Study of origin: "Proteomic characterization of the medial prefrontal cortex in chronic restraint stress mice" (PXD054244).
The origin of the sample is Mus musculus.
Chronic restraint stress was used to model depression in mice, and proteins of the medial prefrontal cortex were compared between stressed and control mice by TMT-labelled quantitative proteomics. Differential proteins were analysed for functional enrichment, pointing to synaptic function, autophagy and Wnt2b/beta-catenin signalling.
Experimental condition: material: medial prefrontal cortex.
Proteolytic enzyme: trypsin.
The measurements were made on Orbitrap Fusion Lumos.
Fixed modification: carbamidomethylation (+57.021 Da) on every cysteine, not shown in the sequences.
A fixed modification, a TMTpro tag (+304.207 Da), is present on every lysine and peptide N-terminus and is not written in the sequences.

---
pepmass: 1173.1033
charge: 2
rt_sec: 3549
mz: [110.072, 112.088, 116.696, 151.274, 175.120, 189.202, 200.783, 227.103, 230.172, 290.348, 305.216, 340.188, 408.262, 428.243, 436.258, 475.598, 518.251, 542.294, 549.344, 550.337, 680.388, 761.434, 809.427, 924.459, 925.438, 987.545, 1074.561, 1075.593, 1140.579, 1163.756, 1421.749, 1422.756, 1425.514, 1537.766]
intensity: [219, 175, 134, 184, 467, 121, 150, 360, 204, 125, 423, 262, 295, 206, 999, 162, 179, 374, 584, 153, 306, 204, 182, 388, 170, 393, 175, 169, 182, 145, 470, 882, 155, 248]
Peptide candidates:
1. MLMEDFSLSPEIILSCR - 99%
Modified residues: only the fixed ones
Share of listed intensity explained: 60%
Taxon: Mus musculus
Residues the ladder does not order: F6-L8, P10-E11, I12-C16
Peak labels: {"112.09": "R-17 immonium", "175.12": "y1", "227.10": "internal-PE", "305.22": "whole tag", "340.19": "internal-PEI", "408.26": "a1", "436.26": "b1", "518.25": "y4-17", "549.34": "b2", "680.39": "b3", "761.43": "y6", "809.43": "b4", "924.46": "b5", "987.55": "y8", "1074.56": "y9", "1421.75": "y12"}